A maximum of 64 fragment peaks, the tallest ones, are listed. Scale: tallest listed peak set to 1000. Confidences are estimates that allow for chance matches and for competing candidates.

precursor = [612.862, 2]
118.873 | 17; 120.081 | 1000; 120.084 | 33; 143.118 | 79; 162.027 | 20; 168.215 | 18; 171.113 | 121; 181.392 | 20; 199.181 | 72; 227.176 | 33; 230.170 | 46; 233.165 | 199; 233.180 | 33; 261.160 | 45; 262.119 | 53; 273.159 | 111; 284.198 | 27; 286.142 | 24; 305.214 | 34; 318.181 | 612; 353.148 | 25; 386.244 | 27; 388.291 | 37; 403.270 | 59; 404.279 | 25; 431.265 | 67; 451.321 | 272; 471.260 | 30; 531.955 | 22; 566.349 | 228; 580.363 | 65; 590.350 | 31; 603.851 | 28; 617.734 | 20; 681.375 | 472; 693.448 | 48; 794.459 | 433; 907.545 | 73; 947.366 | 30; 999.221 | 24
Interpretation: GLFIIDDK(tmtpro)
Certainty: 99%
Chemical formula: C51[13C]7H94N10[15N]2O16
Share of listed intensity explained: 83%
Cleavages seen: 6 of 7
Neutral mass: 1223.709 Da
Residues whose order the peaks leave open: G1-L2
Labelled peaks: {"120.081": "Imm-F", "143.118": "a2", "171.113": "b2", "199.181": "int II-CO", "227.176": "int II", "233.165": "int LF-CO", "261.160": "int LF", "305.214": "intact tag", "318.181": "b3", "403.270": "a4", "431.265": "b4", "451.321": "y1", "566.349": "y2", "603.851": "p-H2O++", "681.375": "y3", "794.459": "y4", "907.545": "y5"}

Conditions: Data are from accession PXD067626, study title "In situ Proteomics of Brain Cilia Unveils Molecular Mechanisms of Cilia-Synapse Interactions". Source species: Mus musculus. Conditions of this sample: extract: streptavidin-enriched biotinylated proteins; fraction: fraction 3. Digestion of the proteins employed trypsin. Which fragmentation method? HCD.